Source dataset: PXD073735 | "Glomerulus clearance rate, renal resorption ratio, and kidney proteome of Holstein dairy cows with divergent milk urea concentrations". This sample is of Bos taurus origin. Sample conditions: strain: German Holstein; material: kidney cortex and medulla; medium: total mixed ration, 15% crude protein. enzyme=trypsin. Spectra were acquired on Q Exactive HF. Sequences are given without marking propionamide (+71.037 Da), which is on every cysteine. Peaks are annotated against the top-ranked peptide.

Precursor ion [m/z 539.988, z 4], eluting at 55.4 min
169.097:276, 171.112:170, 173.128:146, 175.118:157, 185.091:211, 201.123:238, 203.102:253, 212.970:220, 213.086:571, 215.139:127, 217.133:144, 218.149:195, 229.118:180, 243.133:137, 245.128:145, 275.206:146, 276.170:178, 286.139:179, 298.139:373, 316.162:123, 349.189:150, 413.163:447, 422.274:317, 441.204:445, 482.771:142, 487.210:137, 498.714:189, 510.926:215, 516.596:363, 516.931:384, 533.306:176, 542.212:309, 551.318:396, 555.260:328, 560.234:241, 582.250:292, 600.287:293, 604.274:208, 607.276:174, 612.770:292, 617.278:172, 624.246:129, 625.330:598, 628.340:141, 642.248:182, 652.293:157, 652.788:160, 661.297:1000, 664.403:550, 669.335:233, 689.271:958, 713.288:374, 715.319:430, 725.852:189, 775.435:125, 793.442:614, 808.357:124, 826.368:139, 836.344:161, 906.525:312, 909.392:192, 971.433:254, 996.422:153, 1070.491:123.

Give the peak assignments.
[(218.149, "y2"), (349.189, "y3"), (600.287, "y5"), (715.319, "y6"), (909.392, "y8"), (996.422, "y9"), (498.714, "y9²⁺"), (555.260, "y10²⁺"), (612.770, "y11²⁺"), (661.297, "y12²⁺"), (441.204, "y12³⁺"), (245.128, "b2"), (316.162, "b3"), (560.234, "b5"), (689.271, "b6"), (836.344, "b7"), (201.123, "y2-NH3"), (652.293, "y12-H2O²⁺"), (652.788, "y12-NH3²⁺"), (542.212, "b5-H2O"), (217.133, "a2"), (298.139, "int. PAE"), (413.163, "int. PAED"), (607.276, "int. PDLSGH")]

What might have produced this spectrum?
{"FPAEDEFPDLSGHN[Deamidated]NHMAK": "probable, 90%", "FPAEDEFPDLSGHNN[Deamidated]HMAK": "outside chance, 5%"}

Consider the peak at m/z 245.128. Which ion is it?
The signal at m/z 245.128 corresponds to b2, namely the first 2 residues (FP), charge 1+.